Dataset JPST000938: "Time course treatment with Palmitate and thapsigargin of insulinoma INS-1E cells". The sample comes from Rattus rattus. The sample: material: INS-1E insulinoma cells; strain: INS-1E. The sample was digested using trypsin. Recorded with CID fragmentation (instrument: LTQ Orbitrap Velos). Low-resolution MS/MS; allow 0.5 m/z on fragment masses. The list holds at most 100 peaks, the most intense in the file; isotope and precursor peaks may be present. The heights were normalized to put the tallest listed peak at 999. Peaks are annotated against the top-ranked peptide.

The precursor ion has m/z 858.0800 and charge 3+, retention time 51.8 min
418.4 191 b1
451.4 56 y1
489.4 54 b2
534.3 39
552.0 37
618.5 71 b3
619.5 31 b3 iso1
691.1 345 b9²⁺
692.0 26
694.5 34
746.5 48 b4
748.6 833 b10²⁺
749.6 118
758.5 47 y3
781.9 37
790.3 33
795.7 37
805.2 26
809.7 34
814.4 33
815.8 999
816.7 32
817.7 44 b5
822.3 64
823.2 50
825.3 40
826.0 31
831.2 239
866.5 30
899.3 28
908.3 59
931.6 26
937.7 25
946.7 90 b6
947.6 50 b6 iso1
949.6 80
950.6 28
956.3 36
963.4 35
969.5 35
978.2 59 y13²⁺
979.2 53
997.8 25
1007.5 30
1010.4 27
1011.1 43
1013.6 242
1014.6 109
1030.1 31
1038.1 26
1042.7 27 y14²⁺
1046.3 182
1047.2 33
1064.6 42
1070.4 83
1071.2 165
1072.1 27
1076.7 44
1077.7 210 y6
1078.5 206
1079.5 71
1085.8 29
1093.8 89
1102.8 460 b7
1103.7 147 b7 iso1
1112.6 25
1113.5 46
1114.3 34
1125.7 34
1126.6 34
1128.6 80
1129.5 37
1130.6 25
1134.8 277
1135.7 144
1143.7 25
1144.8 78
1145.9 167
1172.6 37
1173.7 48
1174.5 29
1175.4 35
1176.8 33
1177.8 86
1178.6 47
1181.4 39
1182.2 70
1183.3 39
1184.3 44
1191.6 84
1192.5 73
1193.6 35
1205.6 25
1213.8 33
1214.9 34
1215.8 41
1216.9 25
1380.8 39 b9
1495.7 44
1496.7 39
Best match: (itraq8)-LAEQAERYDDM(ox)ATC(cam)M(ox)K(itraq8)
Probability correct: 0.99
Mods: an iTRAQ 8-plex tag on the N-terminus, oxidation on M11, carbamidomethylation on C14, oxidation on M15 and an iTRAQ 8-plex tag on K16; Error: -1.8 ppm; Share of listed intensity explained: 33%; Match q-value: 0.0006; Protein: 14-3-3 protein theta (Ywhaq, P68255); Protein positions: 12-27; Measured neutral mass: 2571.218 Da